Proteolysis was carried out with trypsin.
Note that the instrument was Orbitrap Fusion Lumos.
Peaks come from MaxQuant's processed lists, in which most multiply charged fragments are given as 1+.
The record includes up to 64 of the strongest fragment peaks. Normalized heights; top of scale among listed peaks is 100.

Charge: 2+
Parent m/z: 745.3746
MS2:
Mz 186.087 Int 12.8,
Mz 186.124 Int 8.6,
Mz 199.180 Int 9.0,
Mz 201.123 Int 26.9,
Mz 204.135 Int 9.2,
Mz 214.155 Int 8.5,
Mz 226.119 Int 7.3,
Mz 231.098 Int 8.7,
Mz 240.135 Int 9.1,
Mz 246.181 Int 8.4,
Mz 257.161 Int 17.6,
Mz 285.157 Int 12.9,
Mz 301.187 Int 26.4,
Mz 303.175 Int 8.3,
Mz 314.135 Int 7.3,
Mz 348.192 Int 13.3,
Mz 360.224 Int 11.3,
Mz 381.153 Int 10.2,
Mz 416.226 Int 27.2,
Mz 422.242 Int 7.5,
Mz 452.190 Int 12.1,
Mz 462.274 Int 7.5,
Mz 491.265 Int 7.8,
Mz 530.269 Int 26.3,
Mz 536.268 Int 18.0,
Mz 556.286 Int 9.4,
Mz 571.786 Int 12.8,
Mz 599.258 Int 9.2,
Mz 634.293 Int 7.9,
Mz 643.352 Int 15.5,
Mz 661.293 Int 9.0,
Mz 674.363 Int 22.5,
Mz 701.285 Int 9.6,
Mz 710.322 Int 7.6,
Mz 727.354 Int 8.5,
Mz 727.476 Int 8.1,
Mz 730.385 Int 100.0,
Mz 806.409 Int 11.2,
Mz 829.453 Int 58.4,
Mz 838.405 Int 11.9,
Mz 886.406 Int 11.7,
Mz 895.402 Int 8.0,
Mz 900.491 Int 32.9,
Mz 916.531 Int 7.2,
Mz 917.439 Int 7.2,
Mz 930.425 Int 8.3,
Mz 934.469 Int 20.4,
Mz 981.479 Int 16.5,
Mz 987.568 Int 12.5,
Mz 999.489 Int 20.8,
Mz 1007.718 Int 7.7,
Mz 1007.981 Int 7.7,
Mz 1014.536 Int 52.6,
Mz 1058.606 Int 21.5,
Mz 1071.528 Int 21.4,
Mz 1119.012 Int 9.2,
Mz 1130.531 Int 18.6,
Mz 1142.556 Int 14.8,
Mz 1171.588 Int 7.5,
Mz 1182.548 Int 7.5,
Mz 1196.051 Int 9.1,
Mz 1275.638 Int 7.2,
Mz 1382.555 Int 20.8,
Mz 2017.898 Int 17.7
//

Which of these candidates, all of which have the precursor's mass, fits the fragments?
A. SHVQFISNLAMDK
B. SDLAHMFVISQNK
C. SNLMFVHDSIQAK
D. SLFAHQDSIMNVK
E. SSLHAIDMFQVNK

D; SLFAHQDSIMNVK.

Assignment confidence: 99%
Ion assignments: b(2) 201.123; y(2) 246.181; b(3) 348.192; y(3) 360.224; internal HQD 381.153; internal AHQD 452.190; y(4) 491.265; y(9)++ 536.268; b(5) 556.286; y(10)++ 571.786; y(7) 806.409; b(8) 886.406; y(8)-NH3 917.439; y(8) 934.469; b(9)-H2O 981.479; b(9) 999.489; y(9) 1071.528; b(10) 1130.531; y(10) 1142.556